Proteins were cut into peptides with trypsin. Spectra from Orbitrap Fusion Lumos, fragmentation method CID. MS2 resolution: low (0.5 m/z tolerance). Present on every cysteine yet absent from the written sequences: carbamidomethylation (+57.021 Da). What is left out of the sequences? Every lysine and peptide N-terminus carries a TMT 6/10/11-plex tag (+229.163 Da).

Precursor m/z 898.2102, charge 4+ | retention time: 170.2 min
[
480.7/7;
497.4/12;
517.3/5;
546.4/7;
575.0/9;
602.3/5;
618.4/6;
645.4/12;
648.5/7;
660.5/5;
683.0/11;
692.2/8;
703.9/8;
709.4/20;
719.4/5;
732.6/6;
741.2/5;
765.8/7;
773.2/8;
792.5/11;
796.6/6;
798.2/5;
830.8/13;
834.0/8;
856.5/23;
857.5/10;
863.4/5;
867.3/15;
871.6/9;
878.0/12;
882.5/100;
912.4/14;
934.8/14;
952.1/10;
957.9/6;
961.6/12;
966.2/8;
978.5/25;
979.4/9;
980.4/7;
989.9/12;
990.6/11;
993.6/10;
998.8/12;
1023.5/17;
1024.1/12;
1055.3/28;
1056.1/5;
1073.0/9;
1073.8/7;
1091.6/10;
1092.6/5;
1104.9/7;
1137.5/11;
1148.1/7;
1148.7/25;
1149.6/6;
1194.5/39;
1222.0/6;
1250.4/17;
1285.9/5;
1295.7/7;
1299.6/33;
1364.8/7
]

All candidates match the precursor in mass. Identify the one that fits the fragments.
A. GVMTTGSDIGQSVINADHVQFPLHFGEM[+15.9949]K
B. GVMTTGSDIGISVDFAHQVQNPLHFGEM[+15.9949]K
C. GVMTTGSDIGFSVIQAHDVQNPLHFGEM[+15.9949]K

Which one? C, GVMTTGSDIGFSVIQAHDVQNPLHFGEM[+15.9949]K. Compare the matched b and y ions: 25 for A, 26 for B and 36 for C.

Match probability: 0.99
Peak labels: [(497.4, "y6^2"), (517.3, "b3"), (618.4, "b4"), (703.9, "y16^3"), (709.4, "y4"), (719.4, "b5"), (773.2, "y11^2"), (798.2, "b14^2"), (830.8, "y12^2"), (856.5, "y5"), (857.5, "y5+i"), (863.4, "b7"), (871.6, "y21^3"), (912.4, "b24^3"), (934.8, "y14^2"), (966.2, "b17^2"), (978.5, "b8"), (979.4, "b8+i"), (993.6, "y6"), (998.8, "y15^2"), (1023.5, "b18^2 or b27^3"), (1055.3, "y16^2"), (1073.0, "b19^2"), (1091.6, "b9"), (1092.6, "b9+i"), (1104.9, "y17^2"), (1137.5, "b20^2"), (1148.7, "b10"), (1149.6, "b10+i"), (1194.5, "b21^2"), (1222.0, "y19^2"), (1250.4, "y20^2"), (1295.7, "b11"), (1299.6, "b23^2")]